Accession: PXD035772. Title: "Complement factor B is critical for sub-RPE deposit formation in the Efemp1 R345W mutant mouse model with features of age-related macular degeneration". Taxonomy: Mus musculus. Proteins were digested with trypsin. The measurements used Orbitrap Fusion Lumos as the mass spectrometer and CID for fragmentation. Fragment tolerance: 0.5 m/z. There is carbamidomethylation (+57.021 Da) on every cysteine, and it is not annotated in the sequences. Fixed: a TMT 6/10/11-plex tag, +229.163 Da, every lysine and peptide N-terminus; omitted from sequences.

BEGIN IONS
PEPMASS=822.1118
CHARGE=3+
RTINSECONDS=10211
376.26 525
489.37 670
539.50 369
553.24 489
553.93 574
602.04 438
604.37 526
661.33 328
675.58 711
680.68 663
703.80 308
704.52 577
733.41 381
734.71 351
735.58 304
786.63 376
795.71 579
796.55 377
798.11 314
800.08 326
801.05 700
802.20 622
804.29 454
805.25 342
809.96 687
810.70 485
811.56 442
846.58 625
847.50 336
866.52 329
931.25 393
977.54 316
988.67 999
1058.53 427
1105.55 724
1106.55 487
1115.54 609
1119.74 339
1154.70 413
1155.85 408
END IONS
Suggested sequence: KMEEEPFGPDLEDLK
Estimated probability: 0.99
Mods: only the fixed ones | Chemical formula: C102[13C]12H181N20[15N]3O34S | Monoisotopic mass: 2463.3176 Da | Precursor error: -1.6 ppm | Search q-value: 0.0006 | Source protein: Dystrophin (Dmd, P11531) | Species: Mus musculus | Observed mass: 2463.314 Da | Order taken from the database: K1-E5, P9-D10
Interpreted peaks:
  376.26 y1
  489.37 y2
  553.24 b5^2
  602.04 b6^2
  604.37 y3
  675.58 b7^2
  680.68 y10^2
  703.80 b8^2
  733.41 y4
  846.58 y5
  866.52 b11^2
  931.25 b12^2
  988.67 b13^2
  1058.53 y7
  1105.55 b5
  1106.55 b5+i
  1115.54 y8